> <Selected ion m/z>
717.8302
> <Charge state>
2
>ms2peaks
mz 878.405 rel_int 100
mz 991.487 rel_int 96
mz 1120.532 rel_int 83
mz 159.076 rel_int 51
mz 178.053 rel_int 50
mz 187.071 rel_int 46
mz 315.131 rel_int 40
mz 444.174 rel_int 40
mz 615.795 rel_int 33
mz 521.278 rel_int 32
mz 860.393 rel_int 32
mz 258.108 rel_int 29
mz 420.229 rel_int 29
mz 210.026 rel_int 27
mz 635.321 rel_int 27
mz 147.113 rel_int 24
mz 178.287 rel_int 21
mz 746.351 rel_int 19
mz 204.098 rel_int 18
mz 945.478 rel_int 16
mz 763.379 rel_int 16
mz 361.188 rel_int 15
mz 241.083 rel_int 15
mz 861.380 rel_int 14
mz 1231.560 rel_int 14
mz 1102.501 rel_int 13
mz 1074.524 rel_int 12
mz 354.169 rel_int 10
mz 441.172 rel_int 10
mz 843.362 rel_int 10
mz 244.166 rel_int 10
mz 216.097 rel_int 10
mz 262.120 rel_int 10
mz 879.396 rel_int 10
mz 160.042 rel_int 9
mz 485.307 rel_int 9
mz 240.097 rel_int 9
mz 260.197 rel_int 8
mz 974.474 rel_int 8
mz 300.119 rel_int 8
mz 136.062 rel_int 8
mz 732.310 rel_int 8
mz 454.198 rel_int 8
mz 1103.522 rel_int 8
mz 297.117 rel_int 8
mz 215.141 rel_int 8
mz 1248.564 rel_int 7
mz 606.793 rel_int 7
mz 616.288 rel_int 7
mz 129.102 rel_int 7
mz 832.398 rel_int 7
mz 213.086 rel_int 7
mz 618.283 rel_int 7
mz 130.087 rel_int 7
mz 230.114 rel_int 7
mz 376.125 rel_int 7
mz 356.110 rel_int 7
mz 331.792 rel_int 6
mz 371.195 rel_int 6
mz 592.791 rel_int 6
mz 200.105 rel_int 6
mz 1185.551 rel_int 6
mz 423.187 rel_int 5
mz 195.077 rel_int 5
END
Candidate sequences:
1. DAQELS[Formyl]QNTC[Carbamidomethyl]IK [highly likely]
Mods: formylation on S6 and carbamidomethylation on C10
Elemental formula: C57H95N17O24S
Calculated mass: 1433.6457 Da
Mass error: +0.1 ppm
Intensity explained: 67%
Protein match: Nucleolar RNA helicase 2 (Ddx21, Q9JIK5)
Protein's organism: Mus musculus
Order not shown by the fragments: D1-A2
Fragment ions:
y7 878.405
y8 991.487
y9 1120.532
a2 159.076
b2 187.071
b3 315.131
b4 444.174
y10-H2O(2+) 615.795
y4 521.278
y7-H2O 860.393
int QE 258.108
y3 420.229
y5 635.321
y1 147.113
y6-NH3 746.351
y6 763.379
y7-NH3 861.380
y10-NH3 1231.560
int NT 216.097
int QE-H2O 240.097
y2 260.197
b3-H2O 297.117
y10-NH3(2+) 616.288
y1-H2O 129.102
y1-NH3 130.087
int QE-CO 230.114
int QEL 371.195
int AQ 200.105

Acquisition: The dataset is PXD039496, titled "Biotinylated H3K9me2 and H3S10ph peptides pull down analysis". The sample analysed here came from Mus musculus. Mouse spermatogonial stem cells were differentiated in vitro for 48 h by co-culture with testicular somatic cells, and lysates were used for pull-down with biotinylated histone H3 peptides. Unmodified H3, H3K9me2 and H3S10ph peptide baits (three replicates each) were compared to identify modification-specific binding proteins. Proteins were proteolysed with trypsin. Acquisition instrument: Orbitrap Fusion Lumos. Where isotope peaks gave a fragment's charge, it was converted to its singly charged m/z.